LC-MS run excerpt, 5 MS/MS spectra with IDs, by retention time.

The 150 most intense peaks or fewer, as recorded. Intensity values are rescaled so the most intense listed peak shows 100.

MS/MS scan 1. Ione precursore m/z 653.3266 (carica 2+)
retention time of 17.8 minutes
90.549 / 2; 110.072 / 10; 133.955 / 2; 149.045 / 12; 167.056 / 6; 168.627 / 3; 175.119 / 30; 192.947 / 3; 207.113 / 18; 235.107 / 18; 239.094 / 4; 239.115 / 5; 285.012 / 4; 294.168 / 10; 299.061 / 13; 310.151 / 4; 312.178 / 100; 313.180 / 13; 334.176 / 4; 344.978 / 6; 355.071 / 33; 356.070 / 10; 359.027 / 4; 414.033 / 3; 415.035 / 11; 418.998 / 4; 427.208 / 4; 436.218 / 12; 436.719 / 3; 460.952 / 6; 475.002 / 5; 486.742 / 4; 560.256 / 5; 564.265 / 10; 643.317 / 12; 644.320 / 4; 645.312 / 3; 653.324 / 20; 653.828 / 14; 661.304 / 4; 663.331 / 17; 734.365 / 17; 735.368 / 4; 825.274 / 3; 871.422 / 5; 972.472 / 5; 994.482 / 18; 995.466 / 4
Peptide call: SFVTHAVHDHR
Confidence in the match: 99%
Competing matches: -
Marked peaks: Imm-H 110.072, y1 175.119, a2 207.113, b2 235.107, internal TH 239.115, y2-H2O 294.168, internal THA 310.151, y2 312.178, y2 iso1 313.180, b3 334.176, y3 427.208, y7²⁺ 436.218, y7²⁺ iso1 436.719, y8²⁺ 486.742, y4 564.265, b6 643.317, b6 iso1 644.320, y5-H2O 645.312, precursor²⁺ 653.324, precursor²⁺ iso1 653.828, y5 663.331, y6 734.365, y6 iso1 735.368, y7 871.422, y8 972.472, b9 994.482

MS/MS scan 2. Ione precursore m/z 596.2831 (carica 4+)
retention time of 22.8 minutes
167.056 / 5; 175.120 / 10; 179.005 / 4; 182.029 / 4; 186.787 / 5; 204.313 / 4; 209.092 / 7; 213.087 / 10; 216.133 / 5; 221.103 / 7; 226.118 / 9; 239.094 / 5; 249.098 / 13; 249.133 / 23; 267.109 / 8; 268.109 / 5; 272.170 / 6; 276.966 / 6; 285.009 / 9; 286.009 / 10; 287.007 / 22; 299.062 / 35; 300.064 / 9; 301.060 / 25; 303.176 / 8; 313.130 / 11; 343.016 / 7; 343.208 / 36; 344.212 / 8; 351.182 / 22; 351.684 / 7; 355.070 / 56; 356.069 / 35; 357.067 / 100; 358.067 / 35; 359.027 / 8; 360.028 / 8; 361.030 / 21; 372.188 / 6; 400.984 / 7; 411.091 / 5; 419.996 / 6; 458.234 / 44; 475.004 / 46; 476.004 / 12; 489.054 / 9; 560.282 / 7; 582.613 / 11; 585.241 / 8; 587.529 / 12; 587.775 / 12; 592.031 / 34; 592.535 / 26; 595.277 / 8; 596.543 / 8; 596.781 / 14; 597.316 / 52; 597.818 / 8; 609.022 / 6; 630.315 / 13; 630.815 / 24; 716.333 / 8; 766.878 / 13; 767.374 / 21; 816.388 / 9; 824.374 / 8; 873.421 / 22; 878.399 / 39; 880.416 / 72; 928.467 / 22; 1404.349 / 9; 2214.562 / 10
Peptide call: EHNKEPDSSVSKEVDDKDAPR
Confidence in the match: 90%
Competing matches: -
Marked peaks: y1 175.120, b2-H2O 249.098, b2 267.109, y2 272.170, y3 343.208, y3 iso1 344.212, y6²⁺ 351.182, y6²⁺ iso1 351.684, internal NKE 372.188, y4 458.234, precursor-NH3⁴⁺ 592.031, y11²⁺ 630.315, y14²⁺ 766.878, y14²⁺ iso1 767.374, y7 816.388

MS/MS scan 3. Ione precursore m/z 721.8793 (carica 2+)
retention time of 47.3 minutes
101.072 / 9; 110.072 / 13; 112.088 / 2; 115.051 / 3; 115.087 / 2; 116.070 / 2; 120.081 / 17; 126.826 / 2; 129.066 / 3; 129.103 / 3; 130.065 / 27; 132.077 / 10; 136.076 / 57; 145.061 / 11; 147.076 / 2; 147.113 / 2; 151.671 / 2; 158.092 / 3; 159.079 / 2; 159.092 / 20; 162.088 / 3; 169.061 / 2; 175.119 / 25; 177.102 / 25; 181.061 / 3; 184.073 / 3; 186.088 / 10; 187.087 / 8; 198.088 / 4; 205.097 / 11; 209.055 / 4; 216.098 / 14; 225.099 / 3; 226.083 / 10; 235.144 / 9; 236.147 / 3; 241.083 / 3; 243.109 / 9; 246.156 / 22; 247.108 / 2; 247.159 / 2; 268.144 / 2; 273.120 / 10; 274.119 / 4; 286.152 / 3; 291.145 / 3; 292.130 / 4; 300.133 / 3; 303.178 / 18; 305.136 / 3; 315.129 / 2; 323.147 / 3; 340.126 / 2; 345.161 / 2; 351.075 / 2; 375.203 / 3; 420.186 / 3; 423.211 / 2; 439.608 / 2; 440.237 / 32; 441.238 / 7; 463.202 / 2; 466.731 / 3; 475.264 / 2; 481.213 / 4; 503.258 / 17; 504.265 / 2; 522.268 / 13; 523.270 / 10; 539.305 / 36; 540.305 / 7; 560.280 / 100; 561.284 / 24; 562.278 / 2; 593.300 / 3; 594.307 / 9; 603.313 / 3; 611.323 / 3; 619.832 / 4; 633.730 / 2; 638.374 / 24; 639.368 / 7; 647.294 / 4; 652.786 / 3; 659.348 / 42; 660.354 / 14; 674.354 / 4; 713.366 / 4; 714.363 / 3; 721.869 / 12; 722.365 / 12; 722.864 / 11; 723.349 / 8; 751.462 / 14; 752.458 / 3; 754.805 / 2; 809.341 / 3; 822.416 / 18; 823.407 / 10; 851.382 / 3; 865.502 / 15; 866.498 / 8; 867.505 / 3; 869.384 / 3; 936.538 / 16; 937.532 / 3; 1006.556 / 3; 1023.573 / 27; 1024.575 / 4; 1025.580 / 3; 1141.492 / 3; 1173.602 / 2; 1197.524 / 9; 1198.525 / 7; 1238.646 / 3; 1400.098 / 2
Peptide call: GFSQSANLVVHQR
Confidence in the match: 99%
Competing matches: -
Marked peaks: Imm-Q 101.072, Imm-H 110.072, Imm-R-NH3 112.088, Imm-F 120.081, y1-NH3 158.092, y1 175.119, a2 177.102, b2-H2O 187.087, b2 205.097, internal SAN 273.120, b3-H2O 274.119, y2-NH3 286.152, b3 292.130, y2 303.178, b4 420.186, y3-NH3 423.211, y3 440.237, y3 iso1 441.238, y4 539.305, y4 iso1 540.305, b11-NH3²⁺ 562.278, y11-NH3²⁺ 611.323, y11²⁺ 619.832, y5 638.374, precursor-NH3²⁺ 713.366, y6 751.462, y7 865.502, y7 iso1 866.498, y7 iso2 867.505, y8 936.538, y9 1023.573, y9 iso1 1024.575, y9 iso2 1025.580

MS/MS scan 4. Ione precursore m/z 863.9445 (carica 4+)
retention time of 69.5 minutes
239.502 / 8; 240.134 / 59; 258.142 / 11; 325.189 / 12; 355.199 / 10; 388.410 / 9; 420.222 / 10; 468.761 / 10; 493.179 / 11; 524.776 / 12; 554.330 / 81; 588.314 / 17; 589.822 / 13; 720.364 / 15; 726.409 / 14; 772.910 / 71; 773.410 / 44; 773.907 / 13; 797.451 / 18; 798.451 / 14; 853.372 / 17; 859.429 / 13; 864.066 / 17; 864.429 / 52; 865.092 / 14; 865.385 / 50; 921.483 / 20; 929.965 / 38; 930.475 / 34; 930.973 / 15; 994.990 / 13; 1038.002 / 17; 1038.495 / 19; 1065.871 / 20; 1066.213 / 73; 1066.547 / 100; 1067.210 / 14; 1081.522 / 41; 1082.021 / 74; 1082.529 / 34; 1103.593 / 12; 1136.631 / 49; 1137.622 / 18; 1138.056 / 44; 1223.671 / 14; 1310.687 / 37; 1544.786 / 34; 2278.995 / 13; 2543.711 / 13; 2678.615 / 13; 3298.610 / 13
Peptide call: KEPEKPQVEILSSEGAGEPHSSPELAATPGGPVK
Confidence in the match: 90%
Competing matches: -
Marked peaks: b2-H2O 240.134, b2 258.142, internal PQV 325.189, b3 355.199, b8²⁺ 468.761, b9-NH3²⁺ 524.776, y6 554.330, b10²⁺ 589.822, y8 726.409, y16²⁺ 772.910, y16²⁺ iso1 773.410, y16²⁺ iso2 773.907, y9 797.451, y9 iso1 798.451, precursor-H2O⁴⁺ 859.429, y20²⁺ 929.965, y20²⁺ iso1 930.475, y20²⁺ iso2 930.973, b19-NH3²⁺ 994.990, y22²⁺ 1038.002, y22²⁺ iso1 1038.495, y32³⁺ 1065.871, y32³⁺ iso1 1066.213, y32³⁺ iso2 1066.547, y23²⁺ 1081.522, y23²⁺ iso1 1082.021, y23²⁺ iso2 1082.529, y12 1136.631, y24²⁺ 1138.056, y13 1223.671, y14 1310.687, y16 1544.786

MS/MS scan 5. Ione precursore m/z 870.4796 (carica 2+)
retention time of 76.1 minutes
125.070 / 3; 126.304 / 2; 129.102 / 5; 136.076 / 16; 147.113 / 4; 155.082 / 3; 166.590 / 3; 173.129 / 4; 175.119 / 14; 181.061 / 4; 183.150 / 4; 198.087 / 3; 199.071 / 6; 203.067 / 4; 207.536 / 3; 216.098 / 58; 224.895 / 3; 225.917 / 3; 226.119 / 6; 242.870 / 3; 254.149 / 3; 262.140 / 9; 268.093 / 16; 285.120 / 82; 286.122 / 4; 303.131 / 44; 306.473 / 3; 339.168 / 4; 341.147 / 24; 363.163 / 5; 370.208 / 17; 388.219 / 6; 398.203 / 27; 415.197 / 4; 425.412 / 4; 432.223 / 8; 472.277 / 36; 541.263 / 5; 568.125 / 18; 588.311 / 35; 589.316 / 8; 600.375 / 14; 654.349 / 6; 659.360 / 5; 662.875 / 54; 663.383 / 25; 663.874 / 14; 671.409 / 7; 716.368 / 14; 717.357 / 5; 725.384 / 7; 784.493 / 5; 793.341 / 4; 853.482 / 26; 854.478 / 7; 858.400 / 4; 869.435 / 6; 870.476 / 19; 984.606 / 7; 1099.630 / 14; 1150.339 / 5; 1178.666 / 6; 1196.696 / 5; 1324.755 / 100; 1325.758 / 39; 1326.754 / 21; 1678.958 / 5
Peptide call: SQSLPGADSLLAKPIDK
Confidence in the match: 99%
Competing matches: -
Marked peaks: y1-H2O 129.102, y1 147.113, internal PG 155.082, b2-H2O 198.087, b2-NH3 199.071, internal DS 203.067, b2 216.098, internal PGA 226.119, y2 262.140, b3-H2O 285.120, b3-H2O iso1 286.122, b3 303.131, internal PGAD 341.147, b4-H2O 398.203, y4 472.277, internal PGADSL 541.263, y5 600.375, y13²⁺ 662.875, y13²⁺ iso1 663.383, y6 671.409, y7 784.493, precursor²⁺ 870.476, y9 984.606, y10 1099.630, y13 1324.755, y13 iso1 1325.758, y13 iso2 1326.754

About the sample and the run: Organism(s): Homo sapiens. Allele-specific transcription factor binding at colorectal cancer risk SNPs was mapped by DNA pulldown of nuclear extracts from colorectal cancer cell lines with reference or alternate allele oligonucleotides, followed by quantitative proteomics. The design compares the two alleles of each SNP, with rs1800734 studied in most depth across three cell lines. Sample details: strain: COLO320. enzyme=trypsin. MS/MS fragmentation: HCD.